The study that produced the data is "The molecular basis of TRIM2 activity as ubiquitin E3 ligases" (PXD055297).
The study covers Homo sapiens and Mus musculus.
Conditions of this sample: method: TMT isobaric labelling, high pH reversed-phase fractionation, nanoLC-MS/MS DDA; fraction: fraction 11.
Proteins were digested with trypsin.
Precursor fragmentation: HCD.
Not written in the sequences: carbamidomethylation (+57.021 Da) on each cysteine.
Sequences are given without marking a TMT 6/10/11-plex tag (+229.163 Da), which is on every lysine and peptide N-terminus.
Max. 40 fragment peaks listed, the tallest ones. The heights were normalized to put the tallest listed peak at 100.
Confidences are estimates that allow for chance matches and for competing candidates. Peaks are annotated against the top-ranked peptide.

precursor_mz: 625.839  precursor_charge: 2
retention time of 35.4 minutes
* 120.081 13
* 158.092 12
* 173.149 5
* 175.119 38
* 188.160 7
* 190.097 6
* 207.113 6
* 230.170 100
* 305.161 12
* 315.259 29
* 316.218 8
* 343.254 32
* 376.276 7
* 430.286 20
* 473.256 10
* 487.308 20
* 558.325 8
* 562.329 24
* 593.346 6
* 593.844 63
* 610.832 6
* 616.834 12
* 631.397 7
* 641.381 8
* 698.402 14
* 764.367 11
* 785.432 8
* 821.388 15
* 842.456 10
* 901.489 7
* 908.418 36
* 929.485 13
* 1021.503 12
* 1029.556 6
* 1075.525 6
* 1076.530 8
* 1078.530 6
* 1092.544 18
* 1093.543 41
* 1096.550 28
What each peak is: 175.119 (y_1); 764.367 (y_8); 821.388 (y_9); 908.418 (y_10); 343.254 (b_1); 430.286 (b_2); 487.308 (b_3); 641.381 (b_5); 698.402 (b_6); 785.432 (b_7); 842.456 (b_8); 929.485 (b_9); 158.092 (y_1-NH3); 305.161 (y_2-NH3); 315.259 (a_1); 901.489 (a_9); 616.834 (prec-H2O++); 120.081 (imm. F); 230.170 (cleaved tag)
Best match: LSGPGGSGSFR, probability 0.99
Modifications: only the fixed ones
Formula: C51[13C]4H88N15[15N]O17
Bonds covered: 9 of 10
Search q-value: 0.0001
Precursor neutral mass: 1249.663 Da
Order not shown by the fragments: P4-G5